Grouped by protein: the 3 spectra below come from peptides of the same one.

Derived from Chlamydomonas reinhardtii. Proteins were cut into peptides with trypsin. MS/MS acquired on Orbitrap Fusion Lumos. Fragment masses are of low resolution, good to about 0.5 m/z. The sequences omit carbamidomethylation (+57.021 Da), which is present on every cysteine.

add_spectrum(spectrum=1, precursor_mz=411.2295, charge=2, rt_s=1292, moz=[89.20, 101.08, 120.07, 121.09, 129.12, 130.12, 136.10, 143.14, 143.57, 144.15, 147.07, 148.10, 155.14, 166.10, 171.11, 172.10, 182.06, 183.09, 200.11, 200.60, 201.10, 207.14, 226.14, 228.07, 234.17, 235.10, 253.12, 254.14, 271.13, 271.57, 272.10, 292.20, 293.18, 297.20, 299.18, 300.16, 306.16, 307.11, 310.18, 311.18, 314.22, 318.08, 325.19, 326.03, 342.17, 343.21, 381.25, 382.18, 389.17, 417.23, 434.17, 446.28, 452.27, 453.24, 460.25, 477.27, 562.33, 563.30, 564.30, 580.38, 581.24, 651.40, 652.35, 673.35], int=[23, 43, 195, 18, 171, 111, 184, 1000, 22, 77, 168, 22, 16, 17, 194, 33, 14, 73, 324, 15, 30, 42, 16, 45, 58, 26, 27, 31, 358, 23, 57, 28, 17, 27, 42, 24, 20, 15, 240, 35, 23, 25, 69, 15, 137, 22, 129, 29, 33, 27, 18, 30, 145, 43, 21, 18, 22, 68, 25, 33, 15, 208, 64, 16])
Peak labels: 147.07 [y1 +K], 310.18 [y2 +Y], 381.25 [y3 +A], 452.27 [y4 +A], 580.38 [y5 +Q], 651.40 [y6 +A], 171.11 [b2 +AV], 129.12 [y1-H2O], 292.20 [y2-H2O], 562.33 [y5-H2O], 563.30 [y5-NH3], 143.14 [a2], 342.17 [a4], 136.10 [imm. Y], 382.18 [y3 isotope], 453.24 [y4 isotope], 564.30 [y5-NH3 isotope], 581.24 [y5 isotope], 652.35 [y6 isotope]
Matches:
1) AVAQAAYK (confident, 99%)

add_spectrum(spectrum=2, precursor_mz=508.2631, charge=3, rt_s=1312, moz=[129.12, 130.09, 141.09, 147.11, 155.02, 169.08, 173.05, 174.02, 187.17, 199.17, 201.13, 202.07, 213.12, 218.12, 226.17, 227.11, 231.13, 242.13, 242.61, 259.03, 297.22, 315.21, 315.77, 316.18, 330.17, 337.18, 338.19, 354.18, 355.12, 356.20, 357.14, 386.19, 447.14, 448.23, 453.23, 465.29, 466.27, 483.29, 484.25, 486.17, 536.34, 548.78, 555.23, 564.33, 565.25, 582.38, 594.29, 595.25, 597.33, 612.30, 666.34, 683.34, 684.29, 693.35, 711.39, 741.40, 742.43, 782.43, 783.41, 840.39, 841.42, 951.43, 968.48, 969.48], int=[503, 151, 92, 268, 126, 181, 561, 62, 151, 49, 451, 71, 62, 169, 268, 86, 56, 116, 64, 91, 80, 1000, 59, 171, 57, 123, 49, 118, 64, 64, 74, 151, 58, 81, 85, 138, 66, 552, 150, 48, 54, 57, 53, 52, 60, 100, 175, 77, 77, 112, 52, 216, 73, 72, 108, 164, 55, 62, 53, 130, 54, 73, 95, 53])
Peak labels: 147.11 [y1 +K], 218.12 [y2 +A], 315.21 [y3 +P], 386.19 [y4 +A], 483.29 [y5 +P], 242.13 [y5++], 612.30 [y6 +E], 741.40 [y7 +E], 840.39 [y8 +V], 968.48 [y9 +Q], 548.78 [y10++ +K], 597.33 [y11++ +P], 201.13 [b2 +AE], 330.17 [b3 +E], 555.23 [b5 +PK], 683.34 [b6 +Q], 782.43 [b7 +V], 129.12 [y1-H2O], 297.22 [y3-H2O], 465.29 [y5-H2O], 594.29 [y6-H2O], 951.43 [y9-NH3], 666.34 [b6-NH3], 173.05 [a2], 484.25 [y5 isotope], 595.25 [y6-H2O isotope], 684.29 [b6 isotope], 742.43 [y7 isotope], 841.42 [y8 isotope], 969.48 [y9 isotope]
Matches:
1) AEEPKQVEEPAPAK (confident, 99%)

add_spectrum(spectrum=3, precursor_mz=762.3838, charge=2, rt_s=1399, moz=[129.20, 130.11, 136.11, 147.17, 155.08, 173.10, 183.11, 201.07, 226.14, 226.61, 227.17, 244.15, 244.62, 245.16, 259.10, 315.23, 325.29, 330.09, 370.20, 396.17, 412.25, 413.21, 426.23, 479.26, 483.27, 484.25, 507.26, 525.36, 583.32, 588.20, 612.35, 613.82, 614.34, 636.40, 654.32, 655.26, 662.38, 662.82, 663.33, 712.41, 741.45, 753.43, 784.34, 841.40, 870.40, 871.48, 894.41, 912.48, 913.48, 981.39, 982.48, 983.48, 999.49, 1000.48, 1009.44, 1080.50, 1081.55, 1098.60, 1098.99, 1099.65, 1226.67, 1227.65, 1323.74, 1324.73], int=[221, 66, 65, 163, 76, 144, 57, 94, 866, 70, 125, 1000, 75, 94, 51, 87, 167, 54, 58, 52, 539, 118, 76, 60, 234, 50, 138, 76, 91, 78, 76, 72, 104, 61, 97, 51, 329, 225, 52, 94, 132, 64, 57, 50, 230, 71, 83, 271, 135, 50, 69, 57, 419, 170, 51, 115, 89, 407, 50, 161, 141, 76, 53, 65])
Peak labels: 147.17 [y1 +K], 244.15 [y2 +P], 315.23 [y3 +A], 412.25 [y4 +P], 483.27 [y5 +A], 612.35 [y6 +E], 741.45 [y7 +E], 870.40 [y8 +E], 999.49 [y9 +E], 1098.60 [y10 +V], 1226.67 [y11 +K], 613.82 [y11++], 1323.74 [y12 +P], 662.38 [y12++], 201.07 [b2 +EA], 426.23 [b4 +PK], 525.36 [b5 +V], 654.32 [b6 +E], 912.48 [b8 +EE], 129.20 [y1-H2O], 226.14 [y2-H2O], 981.39 [y9-H2O], 982.48 [y9-NH3], 1080.50 [y10-H2O], 183.11 [b2-H2O], 507.26 [b5-H2O], 636.40 [b6-H2O], 894.41 [b8-H2O], 173.10 [a2], 753.43 [prec-H2O++], 413.21 [y4 isotope], 484.25 [y5 isotope], 655.26 [b6 isotope], 871.48 [y8 isotope], 913.48 [b8 isotope], 1000.48 [y9 isotope], 1227.65 [y11 isotope]
Matches:
1) EAPKVEEEEAPAPK (confident, 99%)

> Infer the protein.
Uncharacterized protein (CHLRE_02g081250v5, A0A2K3E0L8).

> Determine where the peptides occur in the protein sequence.
AVAQAAYK (72-79), AEEPKQVEEPAPAK (402-415), EAPKVEEEEAPAPK (583-596).

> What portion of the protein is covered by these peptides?
36 out of 763 residues (5%).